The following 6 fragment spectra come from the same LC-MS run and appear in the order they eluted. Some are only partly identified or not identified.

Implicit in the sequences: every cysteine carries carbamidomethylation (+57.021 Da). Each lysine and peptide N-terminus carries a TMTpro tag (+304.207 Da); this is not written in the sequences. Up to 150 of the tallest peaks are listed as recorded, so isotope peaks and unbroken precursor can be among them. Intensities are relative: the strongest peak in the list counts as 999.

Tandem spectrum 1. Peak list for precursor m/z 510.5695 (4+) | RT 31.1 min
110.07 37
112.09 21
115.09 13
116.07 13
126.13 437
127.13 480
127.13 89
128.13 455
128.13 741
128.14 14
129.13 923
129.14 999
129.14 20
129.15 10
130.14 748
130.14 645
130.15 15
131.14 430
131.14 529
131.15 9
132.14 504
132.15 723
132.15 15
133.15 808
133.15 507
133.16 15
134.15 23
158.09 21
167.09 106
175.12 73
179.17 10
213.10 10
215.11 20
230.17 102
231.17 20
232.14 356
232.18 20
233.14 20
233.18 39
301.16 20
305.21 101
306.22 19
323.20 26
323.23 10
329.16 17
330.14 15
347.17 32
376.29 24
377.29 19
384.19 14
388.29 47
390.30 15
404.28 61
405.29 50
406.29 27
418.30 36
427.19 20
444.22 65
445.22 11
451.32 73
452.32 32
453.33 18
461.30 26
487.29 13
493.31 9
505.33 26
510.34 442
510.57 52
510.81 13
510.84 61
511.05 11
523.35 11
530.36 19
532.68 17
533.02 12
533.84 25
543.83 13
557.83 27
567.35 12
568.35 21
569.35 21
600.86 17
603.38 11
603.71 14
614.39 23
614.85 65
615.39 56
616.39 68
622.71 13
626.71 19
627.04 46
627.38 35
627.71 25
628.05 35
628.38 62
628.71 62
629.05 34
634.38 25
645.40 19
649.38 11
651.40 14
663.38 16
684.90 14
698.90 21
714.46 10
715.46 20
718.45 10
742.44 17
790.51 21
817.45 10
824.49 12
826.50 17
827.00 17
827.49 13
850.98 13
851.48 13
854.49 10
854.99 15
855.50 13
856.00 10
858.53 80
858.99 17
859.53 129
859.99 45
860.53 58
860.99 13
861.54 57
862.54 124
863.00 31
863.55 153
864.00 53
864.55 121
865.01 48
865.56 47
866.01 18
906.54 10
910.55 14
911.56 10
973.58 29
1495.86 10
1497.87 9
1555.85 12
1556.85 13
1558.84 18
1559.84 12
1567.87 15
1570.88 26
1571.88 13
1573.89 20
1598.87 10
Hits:
1. LSEKPKPN[Deamidated]GR (99%)
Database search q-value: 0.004
Ion assignments:
mz,ion
175.12,y_1
232.14,y_2
347.17,y_3
444.22,y_4
973.58,y_6
487.29,y_6^2+
418.30,b_1
505.33,b_2
634.38,b_3
533.84,b_4^2+
532.68,b_6^3+
603.38,b_8^3+
158.09,y_1-NH3
215.11,y_2-NH3
329.16,y_3-H2O
330.14,y_3-NH3
427.19,y_4-NH3
390.30,a_1
510.57,precursor^4+
649.38,internal SEK
742.44,internal PKPN[Deamidated]
112.09,imm(R-NH3)
305.21,tag ion
126.13,reporter
127.13,reporter
127.13,reporter
128.13,reporter
128.13,reporter
128.14,reporter
129.13,reporter
129.14,reporter
129.14,reporter
130.14,reporter
130.14,reporter
130.15,reporter
131.14,reporter
131.14,reporter
131.15,reporter
132.14,reporter
132.15,reporter
132.15,reporter
133.15,reporter
133.15,reporter
133.16,reporter
134.15,reporter
233.14,y_2 13C
306.22,tag ion 13C
445.22,y_4 13C
533.02,b_6^3+ 13C
603.71,b_8^3+ 13C

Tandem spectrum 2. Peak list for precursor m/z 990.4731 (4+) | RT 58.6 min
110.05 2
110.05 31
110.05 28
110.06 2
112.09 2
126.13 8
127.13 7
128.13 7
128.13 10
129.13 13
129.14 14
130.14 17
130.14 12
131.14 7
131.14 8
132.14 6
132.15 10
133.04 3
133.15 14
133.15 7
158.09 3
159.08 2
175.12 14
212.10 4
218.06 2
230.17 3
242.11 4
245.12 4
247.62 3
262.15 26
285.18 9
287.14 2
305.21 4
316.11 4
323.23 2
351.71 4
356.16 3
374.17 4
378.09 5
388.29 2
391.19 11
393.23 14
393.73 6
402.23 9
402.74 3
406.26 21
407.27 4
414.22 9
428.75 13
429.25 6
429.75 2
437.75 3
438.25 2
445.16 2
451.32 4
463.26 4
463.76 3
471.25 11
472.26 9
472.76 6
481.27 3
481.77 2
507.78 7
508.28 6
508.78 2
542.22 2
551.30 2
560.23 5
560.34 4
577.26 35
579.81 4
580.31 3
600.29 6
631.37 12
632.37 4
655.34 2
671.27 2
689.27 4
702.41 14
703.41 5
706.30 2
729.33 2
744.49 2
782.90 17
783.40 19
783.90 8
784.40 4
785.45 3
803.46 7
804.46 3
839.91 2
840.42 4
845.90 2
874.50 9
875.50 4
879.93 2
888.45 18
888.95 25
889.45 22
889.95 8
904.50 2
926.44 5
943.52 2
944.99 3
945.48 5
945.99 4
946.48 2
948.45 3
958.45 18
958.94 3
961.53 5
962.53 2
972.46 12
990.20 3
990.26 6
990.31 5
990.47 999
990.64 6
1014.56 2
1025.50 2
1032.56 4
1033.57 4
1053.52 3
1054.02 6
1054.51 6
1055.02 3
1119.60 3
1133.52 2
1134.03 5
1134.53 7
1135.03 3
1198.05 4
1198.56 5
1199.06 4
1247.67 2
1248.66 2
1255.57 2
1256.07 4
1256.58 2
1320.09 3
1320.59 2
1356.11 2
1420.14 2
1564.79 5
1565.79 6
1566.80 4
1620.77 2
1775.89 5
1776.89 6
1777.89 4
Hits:
1. TPGAATASASGAAEDGACGCLPN[Deamidated]PGTFEECHRK isolated at M+2 (50%)
2. TPGAATASASGAAEDGACGCLPNPGTFEECHRK isolated at M+3 (40%)
The extra dalton could be deamidation or an isotope peak.
Ion assignments, assuming the first:
mz,ion
451.32,y_1
744.49,y_3
904.50,y_4
1033.57,y_5
655.34,y_7^2+
1564.79,y_10
782.90,y_10^2+
840.42,y_11^2+
1776.89,y_12
888.95,y_12^2+
945.48,y_13^2+
1025.50,y_14^2+
1054.02,y_15^2+
1134.03,y_16^2+
1198.05,y_18^2+
1255.57,y_19^2+
1320.09,y_20^2+
406.26,b_1
560.34,b_3
631.37,b_4
702.41,b_5
803.46,b_6
874.50,b_7
961.53,b_8
1032.56,b_9
1119.60,b_10
1247.67,b_12
879.93,y_12-H2O^2+
785.45,b_6-H2O
943.52,b_8-H2O
1014.56,b_9-H2O
287.14,internal ASGA
316.11,internal AED
378.09,internal CGC
112.09,imm(R-NH3)
133.04,imm(C(cam))
305.21,tag ion
126.13,reporter
127.13,reporter
128.13,reporter
128.13,reporter
129.13,reporter
129.14,reporter
130.14,reporter
130.14,reporter
131.14,reporter
131.14,reporter
132.14,reporter
132.15,reporter
133.15,reporter
133.15,reporter
407.27,b_1 13C
632.37,b_4 13C
703.41,b_5 13C
783.40,y_10^2+ 13C
783.90,y_10^2+ 13C2
784.40,y_10^2+ 13C3
804.46,b_6 13C
875.50,b_7 13C
889.45,y_12^2+ 13C
889.95,y_12^2+ 13C2
945.99,y_13^2+ 13C
962.53,b_8 13C
1054.51,y_15^2+ 13C
1055.02,y_15^2+ 13C2
1134.53,y_16^2+ 13C
1135.03,y_16^2+ 13C2
1198.56,y_18^2+ 13C
1199.06,y_18^2+ 13C2
1248.66,b_12 13C
1256.07,y_19^2+ 13C
1256.58,y_19^2+ 13C2
1320.59,y_20^2+ 13C
1565.79,y_10 13C
1566.80,y_10 13C2
1777.89,y_12 13C

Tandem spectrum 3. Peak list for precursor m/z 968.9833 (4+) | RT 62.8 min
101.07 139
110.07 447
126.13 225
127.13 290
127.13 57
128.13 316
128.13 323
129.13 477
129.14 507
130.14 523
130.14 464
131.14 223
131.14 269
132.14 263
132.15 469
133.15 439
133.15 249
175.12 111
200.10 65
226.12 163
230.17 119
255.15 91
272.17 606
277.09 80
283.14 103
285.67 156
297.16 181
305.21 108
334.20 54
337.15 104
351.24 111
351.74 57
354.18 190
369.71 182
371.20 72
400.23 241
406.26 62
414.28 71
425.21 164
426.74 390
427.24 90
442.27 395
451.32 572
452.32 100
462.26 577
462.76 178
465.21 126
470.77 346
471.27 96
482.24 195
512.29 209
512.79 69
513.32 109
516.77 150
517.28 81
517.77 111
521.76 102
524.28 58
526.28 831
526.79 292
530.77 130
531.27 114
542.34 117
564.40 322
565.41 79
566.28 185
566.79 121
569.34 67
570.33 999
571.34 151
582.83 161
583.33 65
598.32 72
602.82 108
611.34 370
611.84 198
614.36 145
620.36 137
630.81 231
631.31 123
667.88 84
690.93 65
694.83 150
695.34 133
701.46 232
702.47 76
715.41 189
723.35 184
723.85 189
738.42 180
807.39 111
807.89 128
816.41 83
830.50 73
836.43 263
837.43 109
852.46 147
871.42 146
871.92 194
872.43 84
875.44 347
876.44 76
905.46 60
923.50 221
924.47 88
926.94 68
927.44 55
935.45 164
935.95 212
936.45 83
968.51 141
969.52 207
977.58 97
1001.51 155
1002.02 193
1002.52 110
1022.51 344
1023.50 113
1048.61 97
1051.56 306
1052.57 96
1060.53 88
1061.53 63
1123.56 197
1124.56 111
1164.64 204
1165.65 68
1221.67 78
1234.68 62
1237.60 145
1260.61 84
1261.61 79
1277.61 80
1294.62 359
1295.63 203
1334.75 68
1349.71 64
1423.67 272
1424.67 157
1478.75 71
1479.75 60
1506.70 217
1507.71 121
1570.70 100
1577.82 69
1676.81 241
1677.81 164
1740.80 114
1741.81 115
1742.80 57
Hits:
1. TVDTDSHAEQGPAQQPQAQVEDADAFEHIK isolated at M+2 (98%)
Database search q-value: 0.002
Ion assignments:
mz,ion
451.32,y_1
564.40,y_2
701.46,y_3
351.24,y_3^2+
830.50,y_4
977.58,y_5
1048.61,y_6
1234.68,y_8
1349.71,y_9
1478.75,y_10
1577.82,y_11
1001.51,y_15^2+
406.26,b_1
620.36,b_3
836.43,b_5
1060.53,b_7
530.77,b_7^2+
566.28,b_8^2+
1260.61,b_9
630.81,b_9^2+
694.83,b_10^2+
723.35,b_11^2+
807.39,b_13^2+
871.42,b_14^2+
935.45,b_15^2+
905.46,b_6-H2O
521.76,b_7-H2O^2+
926.94,b_15-NH3^2+
226.12,internal GPA
283.14,internal QGP
297.16,internal PAQ
354.18,internal QQP
425.21,internal PAQQ
482.24,internal QQPQ
524.28,internal PQAQV
101.07,imm(Q)
110.07,imm(H)
305.21,tag ion
126.13,reporter
127.13,reporter
127.13,reporter
128.13,reporter
128.13,reporter
129.13,reporter
129.14,reporter
130.14,reporter
130.14,reporter
131.14,reporter
131.14,reporter
132.14,reporter
132.15,reporter
133.15,reporter
133.15,reporter
351.74,y_3^2+ 13C
452.32,y_1 13C
531.27,b_7^2+ 13C
565.41,y_2 13C
566.79,b_8^2+ 13C
631.31,b_9^2+ 13C
695.34,b_10^2+ 13C
702.47,y_3 13C
723.85,b_11^2+ 13C
807.89,b_13^2+ 13C
837.43,b_5 13C
871.92,b_14^2+ 13C
872.43,b_14^2+ 13C2
927.44,b_15-NH3^2+ 13C
935.95,b_15^2+ 13C
936.45,b_15^2+ 13C2
1002.02,y_15^2+ 13C
1002.52,y_15^2+ 13C2
1061.53,b_7 13C
1261.61,b_9 13C
1479.75,y_10 13C

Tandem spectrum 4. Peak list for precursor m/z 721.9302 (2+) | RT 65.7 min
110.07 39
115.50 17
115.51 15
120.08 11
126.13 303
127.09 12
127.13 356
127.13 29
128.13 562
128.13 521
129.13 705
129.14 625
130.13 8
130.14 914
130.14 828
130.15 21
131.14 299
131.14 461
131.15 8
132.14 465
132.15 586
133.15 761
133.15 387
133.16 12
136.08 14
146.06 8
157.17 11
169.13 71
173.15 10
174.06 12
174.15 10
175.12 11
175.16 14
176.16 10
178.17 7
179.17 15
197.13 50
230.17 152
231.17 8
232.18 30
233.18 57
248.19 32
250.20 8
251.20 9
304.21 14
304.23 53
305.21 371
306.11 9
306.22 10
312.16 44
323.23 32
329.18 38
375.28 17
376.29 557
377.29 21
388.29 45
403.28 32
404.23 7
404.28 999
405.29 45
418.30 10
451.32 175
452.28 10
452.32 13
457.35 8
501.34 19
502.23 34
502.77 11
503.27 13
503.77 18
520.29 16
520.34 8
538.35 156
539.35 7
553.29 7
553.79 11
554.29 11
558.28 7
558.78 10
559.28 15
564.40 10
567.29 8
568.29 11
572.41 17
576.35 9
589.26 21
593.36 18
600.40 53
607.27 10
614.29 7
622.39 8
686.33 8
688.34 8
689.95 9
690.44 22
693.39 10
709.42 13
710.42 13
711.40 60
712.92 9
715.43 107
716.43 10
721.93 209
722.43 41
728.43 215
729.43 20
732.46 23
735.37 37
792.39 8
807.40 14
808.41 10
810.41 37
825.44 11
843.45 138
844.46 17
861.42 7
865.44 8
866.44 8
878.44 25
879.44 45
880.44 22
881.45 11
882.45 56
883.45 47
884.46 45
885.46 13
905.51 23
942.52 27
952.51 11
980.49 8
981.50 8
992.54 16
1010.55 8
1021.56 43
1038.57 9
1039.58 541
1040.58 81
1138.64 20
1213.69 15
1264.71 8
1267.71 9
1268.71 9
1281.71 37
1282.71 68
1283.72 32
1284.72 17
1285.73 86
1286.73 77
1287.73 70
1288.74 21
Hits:
1. VPVDW[Trp->Kynurenin]SK (90%)
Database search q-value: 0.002
Ion assignments:
mz,ion
451.32,y_1
538.35,y_2
728.43,y_3
843.45,y_4
942.52,y_5
1039.58,y_6
520.29,y_6^2+
404.28,b_1
501.34,b_2
600.40,b_3
715.43,b_4
905.51,b_5
992.54,b_6
520.34,y_2-H2O
710.42,y_3-H2O
711.40,y_3-NH3
825.44,y_4-H2O
1021.56,y_6-H2O
376.29,a_1
572.41,a_3
712.92,precursor-H2O^2+
721.93,precursor^2+
169.13,internal PV-CO
197.13,internal PV
306.11,internal DW[Trp->Kynurenin]
312.16,internal PVD
502.23,internal PVDW[Trp->Kynurenin]
589.26,internal PVDW[Trp->Kynurenin]S
305.21,tag ion
126.13,reporter
127.13,reporter
127.13,reporter
128.13,reporter
128.13,reporter
129.13,reporter
129.14,reporter
130.14,reporter
130.14,reporter
130.15,reporter
131.14,reporter
131.14,reporter
131.15,reporter
132.14,reporter
132.15,reporter
133.15,reporter
133.15,reporter
133.16,reporter
306.22,tag ion 13C
377.29,a_1 13C
405.29,b_1 13C
452.32,y_1 13C
539.35,y_2 13C
716.43,b_4 13C
722.43,precursor^2+ 13C
729.43,y_3 13C
844.46,y_4 13C
1040.58,y_6 13C

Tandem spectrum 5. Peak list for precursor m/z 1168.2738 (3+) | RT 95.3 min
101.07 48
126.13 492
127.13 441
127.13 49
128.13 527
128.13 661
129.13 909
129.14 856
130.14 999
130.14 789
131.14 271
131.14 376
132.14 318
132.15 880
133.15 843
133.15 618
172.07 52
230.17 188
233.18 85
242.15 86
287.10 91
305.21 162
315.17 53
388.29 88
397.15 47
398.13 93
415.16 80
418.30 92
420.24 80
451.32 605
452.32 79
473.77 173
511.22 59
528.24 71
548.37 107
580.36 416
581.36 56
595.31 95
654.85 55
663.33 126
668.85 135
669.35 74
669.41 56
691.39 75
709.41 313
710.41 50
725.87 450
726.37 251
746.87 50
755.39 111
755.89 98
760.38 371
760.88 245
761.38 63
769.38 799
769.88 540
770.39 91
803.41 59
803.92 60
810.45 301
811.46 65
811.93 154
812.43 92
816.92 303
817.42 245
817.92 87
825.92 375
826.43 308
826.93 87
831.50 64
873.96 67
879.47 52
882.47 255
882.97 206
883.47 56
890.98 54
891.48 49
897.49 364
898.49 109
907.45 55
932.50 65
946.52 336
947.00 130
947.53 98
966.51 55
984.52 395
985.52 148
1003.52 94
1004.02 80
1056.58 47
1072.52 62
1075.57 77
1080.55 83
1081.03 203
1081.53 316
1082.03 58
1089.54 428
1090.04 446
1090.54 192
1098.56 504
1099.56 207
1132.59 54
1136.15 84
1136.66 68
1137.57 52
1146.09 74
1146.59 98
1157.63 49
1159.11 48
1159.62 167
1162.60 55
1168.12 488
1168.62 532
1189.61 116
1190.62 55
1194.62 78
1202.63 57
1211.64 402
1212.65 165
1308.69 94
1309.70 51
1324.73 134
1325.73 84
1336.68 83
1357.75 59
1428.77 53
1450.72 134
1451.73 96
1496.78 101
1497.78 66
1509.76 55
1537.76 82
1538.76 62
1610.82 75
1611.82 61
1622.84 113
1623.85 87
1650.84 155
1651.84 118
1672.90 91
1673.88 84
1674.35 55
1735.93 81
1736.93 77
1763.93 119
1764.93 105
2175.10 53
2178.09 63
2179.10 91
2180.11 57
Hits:
1. IRQEDENFNSLLQNGDILNSSTEEK isolated at M+1 (99%)
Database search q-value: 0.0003
Ion assignments:
mz,ion
451.32,y_1
580.36,y_2
709.41,y_3
810.45,y_4
897.49,y_5
984.52,y_6
1098.56,y_7
1211.64,y_8
1324.73,y_9
1496.78,y_11
1610.82,y_12
418.30,b_1
831.50,b_4
946.52,b_5
473.77,b_5^2+
1075.57,b_6
1189.61,b_7
595.31,b_7^2+
1336.68,b_8
668.85,b_8^2+
1450.72,b_9
725.87,b_9^2+
1537.76,b_10
769.38,b_10^2+
1650.84,b_11
825.92,b_11^2+
1763.93,b_12
882.47,b_12^2+
1003.52,b_14^2+
2178.09,b_16
1089.54,b_16^2+
1146.09,b_17^2+
1202.63,b_18^2+
691.39,y_3-H2O
879.47,y_5-H2O
966.51,y_6-H2O
1080.55,y_7-H2O
1081.53,y_7-NH3
1194.62,y_8-NH3
760.38,b_10-H2O^2+
816.92,b_11-H2O^2+
873.96,b_12-NH3^2+
1081.03,b_16-NH3^2+
1137.57,b_17-NH3^2+
1308.69,a_8
1509.76,a_10
1622.84,a_11
1735.93,a_12
172.07,internal NG
242.15,internal LQ
287.10,internal NGD
315.17,internal NSL
415.16,internal QNGD
101.07,imm(Q)
305.21,tag ion
126.13,reporter
127.13,reporter
127.13,reporter
128.13,reporter
128.13,reporter
129.13,reporter
129.14,reporter
130.14,reporter
130.14,reporter
131.14,reporter
131.14,reporter
132.14,reporter
132.15,reporter
133.15,reporter
133.15,reporter
452.32,y_1 13C
581.36,y_2 13C
669.35,b_8^2+ 13C
710.41,y_3 13C
726.37,b_9^2+ 13C
760.88,b_10-H2O^2+ 13C
761.38,b_10-H2O^2+ 13C2
769.88,b_10^2+ 13C
770.39,b_10^2+ 13C2
811.46,y_4 13C
817.42,b_11-H2O^2+ 13C
817.92,b_11-H2O^2+ 13C2
826.43,b_11^2+ 13C
826.93,b_11^2+ 13C2
882.97,b_12^2+ 13C
883.47,b_12^2+ 13C2
898.49,y_5 13C
947.53,b_5 13C
985.52,y_6 13C
1004.02,b_14^2+ 13C
1090.04,b_16^2+ 13C
1090.54,b_16^2+ 13C2
1099.56,y_7 13C
1146.59,b_17^2+ 13C
1190.62,b_7 13C
1212.65,y_8 13C
1309.70,a_8 13C
1325.73,y_9 13C
1451.73,b_9 13C
1497.78,y_11 13C
1538.76,b_10 13C
1611.82,y_12 13C
1623.85,a_11 13C
1651.84,b_11 13C
1736.93,a_12 13C
1764.93,b_12 13C
2179.10,b_16 13C
2180.11,b_16 13C2

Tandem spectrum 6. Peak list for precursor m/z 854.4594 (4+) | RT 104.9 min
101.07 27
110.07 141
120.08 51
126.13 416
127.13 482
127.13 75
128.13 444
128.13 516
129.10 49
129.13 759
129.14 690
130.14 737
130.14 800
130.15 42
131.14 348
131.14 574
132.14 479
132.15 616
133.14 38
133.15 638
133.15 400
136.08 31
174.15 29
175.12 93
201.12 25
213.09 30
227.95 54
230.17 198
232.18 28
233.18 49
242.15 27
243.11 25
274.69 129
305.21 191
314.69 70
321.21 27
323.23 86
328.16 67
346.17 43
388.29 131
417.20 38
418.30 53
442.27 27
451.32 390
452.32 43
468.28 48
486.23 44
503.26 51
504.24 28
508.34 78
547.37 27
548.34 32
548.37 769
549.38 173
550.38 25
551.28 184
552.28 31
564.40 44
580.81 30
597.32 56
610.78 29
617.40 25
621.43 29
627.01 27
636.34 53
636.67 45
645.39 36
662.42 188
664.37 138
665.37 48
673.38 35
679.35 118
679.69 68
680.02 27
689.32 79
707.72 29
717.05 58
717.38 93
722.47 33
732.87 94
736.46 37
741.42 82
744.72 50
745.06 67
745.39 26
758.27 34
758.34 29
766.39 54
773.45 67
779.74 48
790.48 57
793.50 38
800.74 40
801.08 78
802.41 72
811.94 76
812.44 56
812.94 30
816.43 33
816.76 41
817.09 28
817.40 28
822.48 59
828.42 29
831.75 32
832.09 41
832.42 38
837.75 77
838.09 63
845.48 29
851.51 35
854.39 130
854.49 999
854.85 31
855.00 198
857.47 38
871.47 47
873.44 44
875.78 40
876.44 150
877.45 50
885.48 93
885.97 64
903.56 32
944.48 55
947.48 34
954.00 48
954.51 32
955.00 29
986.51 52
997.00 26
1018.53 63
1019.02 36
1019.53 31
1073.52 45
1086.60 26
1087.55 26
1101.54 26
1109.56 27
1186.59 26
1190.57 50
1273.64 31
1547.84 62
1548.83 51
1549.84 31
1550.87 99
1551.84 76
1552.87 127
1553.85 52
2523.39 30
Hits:
1. MDLPDAQDKFHELM[Oxidation]SQLQNPK isolated at M+1 (99%)
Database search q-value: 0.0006
Ion assignments:
mz,ion
451.32,y_1
548.37,y_2
274.69,y_2^2+
662.42,y_3
790.48,y_4
903.56,y_5
745.39,y_20^4+
551.28,b_2
664.37,b_3
876.44,b_5
947.48,b_6
1190.57,b_8
811.94,b_9^2+
885.48,b_10^2+
954.00,b_11^2+
636.34,b_11^3+
1018.53,b_12^2+
679.35,b_12^3+
717.05,b_13^3+
837.75,b_16^3+
645.39,y_3-NH3
773.45,y_4-NH3
213.09,internal PD
242.15,internal QL
243.11,internal QN
548.34,internal DK
101.07,imm(Q)
110.07,imm(H)
120.08,imm(F)
305.21,tag ion
126.13,reporter
127.13,reporter
127.13,reporter
128.13,reporter
128.13,reporter
129.13,reporter
129.14,reporter
130.14,reporter
130.14,reporter
130.15,reporter
131.14,reporter
131.14,reporter
132.14,reporter
132.15,reporter
133.14,reporter
133.15,reporter
133.15,reporter
452.32,y_1 13C
549.38,y_2 13C
550.38,y_2 13C2
552.28,b_2 13C
636.67,b_11^3+ 13C
665.37,b_3 13C
679.69,b_12^3+ 13C
680.02,b_12^3+ 13C2
717.38,b_13^3+ 13C
812.44,b_9^2+ 13C
812.94,b_9^2+ 13C2
838.09,b_16^3+ 13C
877.45,b_5 13C
885.97,b_10^2+ 13C
954.51,b_11^2+ 13C
955.00,b_11^2+ 13C2
1019.02,b_12^2+ 13C
1019.53,b_12^2+ 13C2

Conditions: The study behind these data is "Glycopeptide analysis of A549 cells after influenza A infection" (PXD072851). Cells lysed in strong lysis buffer, trypsin digestion, TMT labelling, glycopeptide enrichment with phenylboronic acid beads (glyco proteome), off-line pre-fractionation, nano-LC-MS/MS on Orbitrap (Q Exactive Plus / Exploris 480). Sample details: organism: Homo sapiens; influenza A virus; strain: A549; material: cells; fraction: F13. Digestion enzyme: trypsin. How were the ions fragmented? By HCD.